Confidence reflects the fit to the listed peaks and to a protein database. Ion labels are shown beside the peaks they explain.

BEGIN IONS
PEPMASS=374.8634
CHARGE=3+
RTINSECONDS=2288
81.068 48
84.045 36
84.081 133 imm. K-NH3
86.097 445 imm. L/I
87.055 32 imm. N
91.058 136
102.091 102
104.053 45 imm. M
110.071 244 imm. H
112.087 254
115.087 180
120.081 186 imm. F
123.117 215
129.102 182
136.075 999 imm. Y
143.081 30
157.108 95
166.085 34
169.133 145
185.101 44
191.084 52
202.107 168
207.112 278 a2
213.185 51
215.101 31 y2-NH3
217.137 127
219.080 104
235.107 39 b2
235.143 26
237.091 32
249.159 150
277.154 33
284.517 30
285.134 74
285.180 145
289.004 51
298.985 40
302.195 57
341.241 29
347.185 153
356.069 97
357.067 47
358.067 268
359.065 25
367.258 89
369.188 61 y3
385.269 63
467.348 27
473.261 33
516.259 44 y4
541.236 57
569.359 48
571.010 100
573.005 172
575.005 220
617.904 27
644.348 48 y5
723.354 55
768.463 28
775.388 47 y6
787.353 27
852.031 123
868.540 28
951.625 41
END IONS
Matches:
1) AYLMKFHNV - 0.99
Calculated monoisotopic mass: 1121.5692 Da | Mass error: -0.7 ppm | Bonds covered: 5 of 8 | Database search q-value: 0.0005 | Species: Homo sapiens

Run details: The sample was sourced from Homo sapiens. Proteolytic digestion was not part of the sample preparation. Measured on Q Exactive.